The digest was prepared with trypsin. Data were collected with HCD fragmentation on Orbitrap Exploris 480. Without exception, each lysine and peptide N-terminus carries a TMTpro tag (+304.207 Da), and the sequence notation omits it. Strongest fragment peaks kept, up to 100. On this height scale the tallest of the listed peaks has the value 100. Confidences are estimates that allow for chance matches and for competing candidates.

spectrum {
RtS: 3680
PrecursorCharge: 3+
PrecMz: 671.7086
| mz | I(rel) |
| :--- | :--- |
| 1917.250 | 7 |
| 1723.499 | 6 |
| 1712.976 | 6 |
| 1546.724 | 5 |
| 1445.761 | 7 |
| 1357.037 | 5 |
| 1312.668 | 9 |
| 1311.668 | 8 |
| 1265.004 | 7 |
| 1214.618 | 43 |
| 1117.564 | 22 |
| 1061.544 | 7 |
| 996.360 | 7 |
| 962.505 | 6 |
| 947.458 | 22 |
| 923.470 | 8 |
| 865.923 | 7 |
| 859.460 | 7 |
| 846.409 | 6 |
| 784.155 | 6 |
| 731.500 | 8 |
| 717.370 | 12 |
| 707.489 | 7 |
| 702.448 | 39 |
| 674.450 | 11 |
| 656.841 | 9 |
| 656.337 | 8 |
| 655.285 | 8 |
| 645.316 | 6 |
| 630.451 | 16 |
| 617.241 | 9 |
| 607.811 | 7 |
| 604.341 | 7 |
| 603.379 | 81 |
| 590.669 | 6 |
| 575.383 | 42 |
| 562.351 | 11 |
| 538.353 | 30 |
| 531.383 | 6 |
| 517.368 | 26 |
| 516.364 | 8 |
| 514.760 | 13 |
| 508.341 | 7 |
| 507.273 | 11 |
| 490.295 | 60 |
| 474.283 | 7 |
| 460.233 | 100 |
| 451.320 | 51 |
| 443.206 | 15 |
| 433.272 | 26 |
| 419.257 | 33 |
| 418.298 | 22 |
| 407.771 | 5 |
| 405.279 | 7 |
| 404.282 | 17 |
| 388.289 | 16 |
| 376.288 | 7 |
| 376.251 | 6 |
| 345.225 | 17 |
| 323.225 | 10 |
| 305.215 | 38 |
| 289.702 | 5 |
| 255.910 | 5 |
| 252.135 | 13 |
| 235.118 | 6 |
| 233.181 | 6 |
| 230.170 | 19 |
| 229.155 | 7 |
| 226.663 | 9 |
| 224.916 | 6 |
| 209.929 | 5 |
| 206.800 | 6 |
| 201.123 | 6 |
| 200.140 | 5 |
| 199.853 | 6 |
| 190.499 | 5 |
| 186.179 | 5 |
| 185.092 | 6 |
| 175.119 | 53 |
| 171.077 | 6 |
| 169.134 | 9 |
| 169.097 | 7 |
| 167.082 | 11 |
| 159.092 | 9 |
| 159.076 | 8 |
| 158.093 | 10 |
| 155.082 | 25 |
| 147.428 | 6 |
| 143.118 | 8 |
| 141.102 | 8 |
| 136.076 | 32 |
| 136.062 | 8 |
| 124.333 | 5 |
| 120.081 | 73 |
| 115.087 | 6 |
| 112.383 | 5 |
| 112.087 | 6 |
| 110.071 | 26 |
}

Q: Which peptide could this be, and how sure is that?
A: QGIVPPGLTENELWR [99%]

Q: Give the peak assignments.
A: 175.119: y1 | 474.283: y3 | 717.370: y5 | 846.409: y6 | 947.458: y7 | 1117.564: y9 | 1214.618: y10 | 607.811: y10²⁺ | 1311.668: y11 | 656.337: y11²⁺ | 433.272: b1 | 490.295: b2 | 603.379: b3 | 702.448: b4 | 158.093: y1-NH3 | 405.279: a1 | 575.383: a3 | 674.450: a4 | 252.135: internal PPG | 112.087: immonium R-NH3 | 159.092: immonium W | 305.215: cleaved tag | 656.841: y11²⁺ 13C | 1312.668: y11 13C